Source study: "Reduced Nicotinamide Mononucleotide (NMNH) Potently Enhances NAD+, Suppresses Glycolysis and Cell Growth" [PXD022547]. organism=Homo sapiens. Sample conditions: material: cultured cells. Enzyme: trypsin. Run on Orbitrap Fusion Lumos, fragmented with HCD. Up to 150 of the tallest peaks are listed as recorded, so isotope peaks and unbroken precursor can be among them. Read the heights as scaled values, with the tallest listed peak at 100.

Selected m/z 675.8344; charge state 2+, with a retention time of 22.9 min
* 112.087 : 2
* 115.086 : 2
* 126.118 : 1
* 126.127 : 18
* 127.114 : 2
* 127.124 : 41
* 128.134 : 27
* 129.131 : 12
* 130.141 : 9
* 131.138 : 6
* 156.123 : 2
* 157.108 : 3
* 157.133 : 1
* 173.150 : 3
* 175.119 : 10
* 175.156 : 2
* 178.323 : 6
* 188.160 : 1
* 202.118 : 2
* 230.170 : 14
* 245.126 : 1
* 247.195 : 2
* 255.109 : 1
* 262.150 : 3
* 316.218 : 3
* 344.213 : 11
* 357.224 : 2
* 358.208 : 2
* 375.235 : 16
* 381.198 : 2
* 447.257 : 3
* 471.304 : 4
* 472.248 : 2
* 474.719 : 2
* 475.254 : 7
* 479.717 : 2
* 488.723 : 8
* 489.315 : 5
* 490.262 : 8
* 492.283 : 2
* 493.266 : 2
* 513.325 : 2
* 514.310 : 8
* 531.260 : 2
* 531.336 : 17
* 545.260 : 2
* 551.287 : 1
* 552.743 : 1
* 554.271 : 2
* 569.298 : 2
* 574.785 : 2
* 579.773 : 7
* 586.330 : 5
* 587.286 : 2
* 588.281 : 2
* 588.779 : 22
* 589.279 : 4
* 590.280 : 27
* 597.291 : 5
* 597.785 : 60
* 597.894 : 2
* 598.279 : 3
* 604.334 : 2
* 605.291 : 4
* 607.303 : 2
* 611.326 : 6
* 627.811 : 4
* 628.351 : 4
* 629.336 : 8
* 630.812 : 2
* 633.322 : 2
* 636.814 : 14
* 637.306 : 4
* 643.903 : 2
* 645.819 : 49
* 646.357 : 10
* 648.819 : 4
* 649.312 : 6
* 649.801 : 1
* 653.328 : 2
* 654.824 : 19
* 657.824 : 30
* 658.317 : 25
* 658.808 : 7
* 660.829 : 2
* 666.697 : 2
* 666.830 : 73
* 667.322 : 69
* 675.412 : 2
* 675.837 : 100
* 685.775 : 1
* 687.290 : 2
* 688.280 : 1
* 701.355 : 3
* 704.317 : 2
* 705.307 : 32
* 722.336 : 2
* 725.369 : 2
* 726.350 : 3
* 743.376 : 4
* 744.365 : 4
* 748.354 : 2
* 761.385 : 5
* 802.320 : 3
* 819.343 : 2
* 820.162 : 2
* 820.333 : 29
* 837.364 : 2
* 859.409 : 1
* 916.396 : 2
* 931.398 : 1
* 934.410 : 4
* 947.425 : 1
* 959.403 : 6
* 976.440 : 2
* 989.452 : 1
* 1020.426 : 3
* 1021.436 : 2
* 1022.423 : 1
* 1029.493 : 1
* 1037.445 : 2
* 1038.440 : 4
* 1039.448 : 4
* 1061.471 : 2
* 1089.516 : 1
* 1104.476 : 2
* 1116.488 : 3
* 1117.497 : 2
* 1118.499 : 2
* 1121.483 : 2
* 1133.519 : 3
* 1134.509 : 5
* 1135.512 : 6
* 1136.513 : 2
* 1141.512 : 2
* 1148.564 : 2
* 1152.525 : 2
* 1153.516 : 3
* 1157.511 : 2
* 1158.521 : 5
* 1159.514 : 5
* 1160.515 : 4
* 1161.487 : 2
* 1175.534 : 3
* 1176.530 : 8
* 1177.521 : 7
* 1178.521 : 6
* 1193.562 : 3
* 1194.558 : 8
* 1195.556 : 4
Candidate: [TMT6plex]-NMDDDRLSR [99%]
Mods: a TMT 6/10/11-plex tag on the N-terminus
Chemical formula: C50[13C]4H92N17[15N]O20S
Explained intensity: 58%
Backbone bonds with an ion: 8 of 8
Residues whose order the peaks leave open: none
Peak annotations: [(675.837, "precursor(2+)"), (666.830, "precursor-H2O(2+)"), (667.322, "precursor-NH3(2+)"), (127.124, "tag reporter"), (705.307, "b4"), (820.333, "b5"), (128.134, "tag reporter"), (590.280, "b3"), (588.779, "b8(2+)"), (126.127, "tag reporter"), (531.336, "y4"), (375.235, "y3"), (230.170, "cleaved tag"), (129.131, "tag reporter"), (344.213, "b1"), (646.357, "y5"), (175.119, "y1"), (130.141, "tag reporter"), (514.310, "y4-NH3"), (488.723, "b6(2+)"), (629.336, "y5-NH3"), (475.254, "b2"), (579.773, "b8-H2O(2+)"), (959.403, "b6-NH3"), (131.138, "tag reporter"), (761.385, "y6"), (628.351, "y5-H2O"), (743.376, "y6-H2O"), (744.365, "y6-NH3"), (589.279, "b8(2+)+i"), (802.320, "b5-H2O"), (316.218, "a1"), (447.257, "a2"), (262.150, "y2"), (157.108, "y1-H2O"), (357.224, "y3-H2O"), (513.325, "y4-H2O"), (472.248, "internal DRLS"), (687.290, "b4-H2O"), (976.440, "b6"), (479.717, "b6-H2O(2+)"), (381.198, "y6(2+)"), (358.208, "y3-NH3"), (545.260, "b7(2+)"), (112.087, "imm(R-NH3)"), (1089.516, "b7"), (688.280, "b4-NH3"), (245.126, "y2-NH3"), (989.452, "y8-H2O"), (126.118, "tag reporter")]